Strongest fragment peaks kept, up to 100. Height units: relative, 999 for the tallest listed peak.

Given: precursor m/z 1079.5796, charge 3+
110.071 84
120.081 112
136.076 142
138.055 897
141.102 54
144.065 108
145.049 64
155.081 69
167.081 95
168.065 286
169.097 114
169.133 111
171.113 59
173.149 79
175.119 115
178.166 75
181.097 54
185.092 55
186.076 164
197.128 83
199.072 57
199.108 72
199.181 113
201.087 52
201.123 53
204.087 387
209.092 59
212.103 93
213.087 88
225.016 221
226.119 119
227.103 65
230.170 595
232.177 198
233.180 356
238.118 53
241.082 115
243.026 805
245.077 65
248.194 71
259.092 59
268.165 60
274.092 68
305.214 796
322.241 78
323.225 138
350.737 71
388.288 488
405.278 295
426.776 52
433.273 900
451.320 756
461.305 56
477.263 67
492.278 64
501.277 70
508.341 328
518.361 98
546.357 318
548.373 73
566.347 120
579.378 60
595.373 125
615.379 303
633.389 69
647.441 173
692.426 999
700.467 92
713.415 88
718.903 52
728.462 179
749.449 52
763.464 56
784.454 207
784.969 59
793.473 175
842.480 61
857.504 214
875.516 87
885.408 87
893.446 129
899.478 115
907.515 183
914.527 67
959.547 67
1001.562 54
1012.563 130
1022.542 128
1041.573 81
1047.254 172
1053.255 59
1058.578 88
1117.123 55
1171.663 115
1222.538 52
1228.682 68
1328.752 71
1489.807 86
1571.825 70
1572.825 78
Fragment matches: 305.214 is intact tag | 405.278 is a(1) | 433.273 is b(1) | 451.320 is y(1) | 508.341 is y(2) | 518.361 is a(2) | 546.357 is b(2) | 595.373 is y(3) | 615.379 is b(3)-H3PO4 | 692.426 is y(4) | 728.462 is b(4)-H3PO4 | 793.473 is y(5) | 857.504 is b(5)-H3PO4 | 907.515 is y(6) | 914.527 is b(6)-H3PO4 | 1001.562 is b(7)-H3PO4 | 1022.542 is y(7) | 1058.578 is b(8)-H3PO4 | 1171.663 is b(9)-H3PO4 | 1228.682 is b(10)-H3PO4 | 1571.825 is b(13)-H3PO4 | 1572.825 is b(13)-H3PO4 isotope
Top candidate: [TMTpro]-QLS[Phospho]LEGSGLGVEDLK[TMTpro]DNTPSGK[TMTpro] (confidence 55%); [TMTpro]-QLSLEGS[Phospho]GLGVEDLK[TMTpro]DNTPSGK[TMTpro] (confidence 40%)
Organism: Homo sapiens; Precursor neutral mass: 3235.717 Da

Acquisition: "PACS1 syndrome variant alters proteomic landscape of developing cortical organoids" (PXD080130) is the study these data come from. This one is from Homo sapiens. enzyme=trypsin. Mass spectrometer: Orbitrap Fusion Lumos. Fragmentation method: HCD.